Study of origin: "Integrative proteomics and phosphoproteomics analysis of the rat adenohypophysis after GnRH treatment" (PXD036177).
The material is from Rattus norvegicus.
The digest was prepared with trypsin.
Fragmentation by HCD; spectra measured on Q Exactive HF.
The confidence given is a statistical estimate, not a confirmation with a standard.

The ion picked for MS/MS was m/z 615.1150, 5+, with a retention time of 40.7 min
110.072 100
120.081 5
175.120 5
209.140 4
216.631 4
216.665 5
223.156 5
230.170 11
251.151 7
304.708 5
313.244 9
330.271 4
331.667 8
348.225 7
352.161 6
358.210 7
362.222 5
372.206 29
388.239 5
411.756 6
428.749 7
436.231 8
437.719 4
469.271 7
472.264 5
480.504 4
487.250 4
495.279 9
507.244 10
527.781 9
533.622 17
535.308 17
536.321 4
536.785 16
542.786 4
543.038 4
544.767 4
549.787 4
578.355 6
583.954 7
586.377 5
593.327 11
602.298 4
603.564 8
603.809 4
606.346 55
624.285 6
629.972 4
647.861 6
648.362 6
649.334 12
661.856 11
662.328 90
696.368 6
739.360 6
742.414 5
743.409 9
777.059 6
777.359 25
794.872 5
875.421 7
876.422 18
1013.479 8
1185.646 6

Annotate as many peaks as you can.
* 110.072 = immonium H
* 120.081 = immonium F
* 175.120 = y1
* 223.156 = HL-CO internal
* 230.170 = intact tag
* 251.151 = HL internal
* 331.667 = y5^2
* 352.161 = HVD internal
* 372.206 = b5^2
* 388.239 = b2
* 428.749 = b6^2
* 436.231 = y3
* 472.264 = b7^2
* 495.279 = y10^3
* 507.244 = y8^2
* 527.781 = b8-H2O^2
* 533.622 = y11^3
* 535.308 = b3
* 536.785 = b8^2
* 578.355 = a4
* 583.954 = y12^3
* 586.377 = DK(tmt)L internal
* 593.327 = b9^2
* 606.346 = b4
* 624.285 = C(triox)DK(tmt) internal
* 649.334 = b13^3
* 661.856 = b10^2
* 662.328 = y5
* 739.360 = y16^3
* 742.414 = y10^2
* 743.409 = b5
* 777.059 = y17^3
* 777.359 = y6
* 794.872 = b12^2
* 875.421 = y12^2
* 876.422 = y7
* 1013.479 = y8
* 1185.646 = b9

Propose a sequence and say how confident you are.
(tmt)-GTFAHLSELHC(triox)DK(tmt)LHVDPENFR 90%

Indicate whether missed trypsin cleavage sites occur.
Total missed: 1 (after K13).

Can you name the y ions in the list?
y1, y3, y5, y6, y7, y8, y10, y11, y12, y16 and y17.

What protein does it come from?
Hemoglobin subunit beta-2 (P11517), residues 84 to 105 (not unique: other genes encoding it, 2).